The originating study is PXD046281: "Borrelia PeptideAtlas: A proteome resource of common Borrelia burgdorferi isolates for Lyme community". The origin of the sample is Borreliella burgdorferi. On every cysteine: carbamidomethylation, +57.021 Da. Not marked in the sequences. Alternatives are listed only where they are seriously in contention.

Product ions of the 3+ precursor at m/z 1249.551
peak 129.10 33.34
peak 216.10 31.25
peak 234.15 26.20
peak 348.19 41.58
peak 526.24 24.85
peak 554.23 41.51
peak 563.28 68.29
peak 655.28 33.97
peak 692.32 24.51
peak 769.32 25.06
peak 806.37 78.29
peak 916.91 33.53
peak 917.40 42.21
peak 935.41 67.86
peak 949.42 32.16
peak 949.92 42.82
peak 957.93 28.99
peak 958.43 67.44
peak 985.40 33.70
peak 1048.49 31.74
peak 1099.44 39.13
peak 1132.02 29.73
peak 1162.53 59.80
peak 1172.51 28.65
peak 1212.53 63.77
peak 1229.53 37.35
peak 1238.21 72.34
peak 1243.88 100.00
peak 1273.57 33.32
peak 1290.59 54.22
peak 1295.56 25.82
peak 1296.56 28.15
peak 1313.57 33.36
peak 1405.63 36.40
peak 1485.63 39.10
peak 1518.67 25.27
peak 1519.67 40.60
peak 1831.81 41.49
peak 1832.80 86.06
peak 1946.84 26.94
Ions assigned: [(234.15, "y2 +SK"), (348.19, "y3 +N"), (563.28, "y5 +SQ"), (692.32, "y6 +E"), (806.37, "y7 +N"), (935.41, "y8 +E"), (1048.49, "y9 +L"), (1162.53, "y10 +N"), (1290.59, "y11 +Q"), (1405.63, "y12 +N(+0.98)"), (1519.67, "y13 +N"), (1832.80, "y16 +PSE"), (916.91, "y16^2+"), (1946.84, "y17 +N"), (1132.02, "y20^2+ +STK"), (216.10, "b2 +NT"), (554.23, "b5 +SNH"), (655.28, "b6 +T"), (769.32, "b7 +N"), (985.40, "b9 +SE"), (1099.44, "b10 +N"), (1212.53, "b11 +L"), (1313.57, "b12 +T"), (957.93, "b18^2+"), (129.10, "y1-H2O"), (917.40, "y8-H2O"), (1273.57, "y11-NH3"), (1295.56, "b12-H2O"), (1296.56, "b12-NH3"), (949.42, "b18-NH3^2+"), (526.24, "a5"), (1243.88, "precursor-NH3^3+"), (949.92, "b18-NH3^2+ isotope")]
Proposed peptide: NTSNHTNSENLTGNSTKNPSENN(+0.98)QNLENESQNSK [0.70]; NTSNHTNSENLTGNSTKNPSEN(+0.98)NQNLENESQNSK [0.15]; NTSNHTNSENLTGNSTKN(+0.98)PSENNQNLENESQNSK [0.05]
These differ only in where the modification sits.
Observed mass: 3745.631 Da